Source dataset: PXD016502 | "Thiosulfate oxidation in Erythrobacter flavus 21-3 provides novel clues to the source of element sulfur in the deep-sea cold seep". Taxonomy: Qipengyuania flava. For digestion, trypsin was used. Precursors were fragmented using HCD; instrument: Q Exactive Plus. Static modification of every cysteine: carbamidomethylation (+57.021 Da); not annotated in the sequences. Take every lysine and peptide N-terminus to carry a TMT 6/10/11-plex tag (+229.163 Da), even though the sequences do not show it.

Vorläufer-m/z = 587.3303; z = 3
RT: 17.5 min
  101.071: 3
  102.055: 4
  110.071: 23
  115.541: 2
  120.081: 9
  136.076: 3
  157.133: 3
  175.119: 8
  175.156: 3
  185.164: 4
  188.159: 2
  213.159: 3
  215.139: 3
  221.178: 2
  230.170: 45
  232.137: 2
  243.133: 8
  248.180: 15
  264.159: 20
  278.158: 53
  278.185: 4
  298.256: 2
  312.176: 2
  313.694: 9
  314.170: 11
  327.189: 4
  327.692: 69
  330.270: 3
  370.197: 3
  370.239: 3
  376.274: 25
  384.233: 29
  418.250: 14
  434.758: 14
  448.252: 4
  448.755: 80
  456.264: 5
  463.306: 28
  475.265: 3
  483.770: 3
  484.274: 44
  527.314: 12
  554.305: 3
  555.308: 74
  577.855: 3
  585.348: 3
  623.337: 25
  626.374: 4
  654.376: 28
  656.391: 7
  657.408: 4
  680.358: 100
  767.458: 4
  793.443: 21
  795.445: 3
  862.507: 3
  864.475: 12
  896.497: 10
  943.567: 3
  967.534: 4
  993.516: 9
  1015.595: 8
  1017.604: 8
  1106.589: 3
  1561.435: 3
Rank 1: TSHVLEAIGCSK
Probability correct: 0.99
Calculated monoisotopic mass: 1758.9704 Da
Error: -0.8 ppm
Intensity explained: 81%
Cleavages seen: 10 of 11
Order not fixed by the main ion series: T1-S2
Annotation: 102.055: Imm-E, 110.071: Imm-H, 185.164: internal VL-CO, 213.159: internal VL, 215.139: internal LE-CO, 230.170: whole tag, 243.133: internal LE, 278.158: b3 2+, 312.176: y3 2+, 314.170: internal LEA, 327.692: b4 2+, 376.274: y1, 384.233: b5 2+, 418.250: b2, 448.252: y10 3+, 448.755: b6 2+, 463.306: y2, 475.265: b7-H2O 2+, 484.274: b7 2+, 527.314: a3, 555.308: b3, 623.337: y3, 654.376: b4, 680.358: y4, 767.458: b5, 793.443: y5, 864.475: y6, 896.497: b6, 967.534: b7, 993.516: y7